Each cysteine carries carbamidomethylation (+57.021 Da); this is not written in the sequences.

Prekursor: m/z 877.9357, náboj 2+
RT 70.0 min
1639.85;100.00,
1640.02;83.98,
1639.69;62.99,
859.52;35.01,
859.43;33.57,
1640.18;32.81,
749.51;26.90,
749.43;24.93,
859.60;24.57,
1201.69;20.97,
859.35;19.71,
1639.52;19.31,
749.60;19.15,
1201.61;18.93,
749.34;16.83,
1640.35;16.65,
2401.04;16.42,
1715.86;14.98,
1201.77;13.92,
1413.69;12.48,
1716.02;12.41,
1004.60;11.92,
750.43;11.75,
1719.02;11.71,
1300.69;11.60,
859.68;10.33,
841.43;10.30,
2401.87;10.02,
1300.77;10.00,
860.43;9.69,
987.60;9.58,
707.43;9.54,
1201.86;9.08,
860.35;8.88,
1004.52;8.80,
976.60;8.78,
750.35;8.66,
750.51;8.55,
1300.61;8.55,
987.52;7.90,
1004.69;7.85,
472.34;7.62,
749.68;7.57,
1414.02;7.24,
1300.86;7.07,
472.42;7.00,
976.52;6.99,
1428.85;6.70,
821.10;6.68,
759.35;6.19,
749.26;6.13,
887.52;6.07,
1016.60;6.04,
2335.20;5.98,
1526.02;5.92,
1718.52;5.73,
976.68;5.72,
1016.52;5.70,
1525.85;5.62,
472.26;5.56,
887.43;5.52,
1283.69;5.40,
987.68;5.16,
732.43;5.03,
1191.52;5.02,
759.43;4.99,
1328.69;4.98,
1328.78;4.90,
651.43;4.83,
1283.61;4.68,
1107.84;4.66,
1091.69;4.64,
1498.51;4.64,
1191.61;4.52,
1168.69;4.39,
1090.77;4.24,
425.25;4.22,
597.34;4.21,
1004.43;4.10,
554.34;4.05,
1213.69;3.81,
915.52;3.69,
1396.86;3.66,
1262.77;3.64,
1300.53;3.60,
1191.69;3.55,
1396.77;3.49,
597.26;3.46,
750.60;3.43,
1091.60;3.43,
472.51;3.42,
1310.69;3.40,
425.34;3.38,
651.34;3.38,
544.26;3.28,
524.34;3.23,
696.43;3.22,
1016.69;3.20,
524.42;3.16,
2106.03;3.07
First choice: DPEIVGQEHYDIALR 0.90
Mods: none; Chemical formula: C77H119N21O26; Theoretical neutral mass: 1753.8635 Da; Precursor mass error: -3.8 ppm; Matched intensity: 18%; Bonds covered: 8 of 14; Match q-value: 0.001; Measured neutral mass: 1753.857 Da; Residues the ladder does not order: P2-E3, G6-Q7, H9-Y10, I12-R15
Ion assignments:
472.34 → y4
554.34 → b5
707.43 → y12(2+)
732.43 → y6-H2O
887.52 → y7
987.60 → b9-H2O
1016.60 → y8
1168.69 → b10
1201.69 → y10
1300.69 → y11
1413.69 → y12
1525.85 → y13-NH3
1639.85 → y14

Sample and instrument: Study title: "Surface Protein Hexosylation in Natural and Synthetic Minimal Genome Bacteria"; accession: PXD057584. Species in the dataset: Mycoplasmoides genitalium G37 and Mycoplasma mycoides subsp. capri str. GM12. Conditions of this sample: strain: JCVI-Syn3A; material: membrane-enriched cell fraction; genotype: synthetic minimal genome; medium: SP4 medium with 3 mg/mL maltose; time: stationary phase; extract: trypsin/Lys-C digest, C18 cleanup. Enzymatic digestion was performed using trypsin. Note that the instrument was LTQ Orbitrap Velos Pro. Expect fragment mass errors of up to 0.5 m/z.